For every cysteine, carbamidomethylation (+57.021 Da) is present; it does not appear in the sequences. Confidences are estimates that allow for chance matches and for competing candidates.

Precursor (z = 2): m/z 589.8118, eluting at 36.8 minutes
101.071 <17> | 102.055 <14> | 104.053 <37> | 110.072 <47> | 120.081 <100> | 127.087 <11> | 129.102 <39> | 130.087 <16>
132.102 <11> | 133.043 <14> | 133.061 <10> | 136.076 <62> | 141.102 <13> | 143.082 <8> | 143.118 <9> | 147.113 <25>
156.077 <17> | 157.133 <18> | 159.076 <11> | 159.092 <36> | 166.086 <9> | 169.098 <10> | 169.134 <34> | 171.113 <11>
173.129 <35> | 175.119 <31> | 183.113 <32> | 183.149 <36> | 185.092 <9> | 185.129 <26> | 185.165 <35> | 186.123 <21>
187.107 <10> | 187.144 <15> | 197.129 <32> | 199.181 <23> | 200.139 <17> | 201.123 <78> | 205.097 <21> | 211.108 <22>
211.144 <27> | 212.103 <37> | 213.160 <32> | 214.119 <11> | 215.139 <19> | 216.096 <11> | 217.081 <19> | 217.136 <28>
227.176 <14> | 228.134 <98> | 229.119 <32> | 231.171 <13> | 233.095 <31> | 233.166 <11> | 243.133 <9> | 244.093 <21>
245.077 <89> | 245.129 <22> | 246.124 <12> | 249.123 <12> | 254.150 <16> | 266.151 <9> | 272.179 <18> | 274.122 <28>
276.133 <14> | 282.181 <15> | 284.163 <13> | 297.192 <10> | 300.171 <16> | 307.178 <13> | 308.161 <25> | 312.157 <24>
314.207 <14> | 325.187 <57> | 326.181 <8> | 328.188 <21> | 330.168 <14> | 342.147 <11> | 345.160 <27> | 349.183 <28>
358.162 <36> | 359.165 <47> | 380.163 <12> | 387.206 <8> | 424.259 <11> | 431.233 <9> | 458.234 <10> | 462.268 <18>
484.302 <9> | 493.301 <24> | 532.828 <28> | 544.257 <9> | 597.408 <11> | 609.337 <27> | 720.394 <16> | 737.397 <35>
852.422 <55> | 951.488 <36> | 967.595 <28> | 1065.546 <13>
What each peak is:
y(1)+ 175.12
y(3)+ 349.18
y(4)+ 462.27
y(5)+ 609.34
y(6)+ 737.40
y(7)+ 852.42
y(8)+ 951.49
y(9)+ 1065.55
b(2)+ 228.13
b(2)-NH3+ 211.11
a(2)+ 200.14
imm. Q 101.07
imm. F 120.08
Match: LNVDQFISSR
Posterior probability: 99%
Mods: none; Theoretical neutral mass: 1177.6091 Da; Bonds covered: 8 of 9; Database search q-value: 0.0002; Protein's organism: Saccharomyces cerevisiae

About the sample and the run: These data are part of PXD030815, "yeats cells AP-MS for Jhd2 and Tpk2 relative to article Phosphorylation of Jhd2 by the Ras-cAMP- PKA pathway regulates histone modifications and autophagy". Organism: Saccharomyces cerevisiae. Sample conditions: material: affinity-purified protein complexes from cell lysate; medium: YPD rich medium; time: grown to OD600 1.0; extract: anti-FLAG or IgG bead affinity purification, on-bead trypsin digest. Protein cleavage by trypsin. MS2 spectra: HCD, acquired on Q Exactive HF.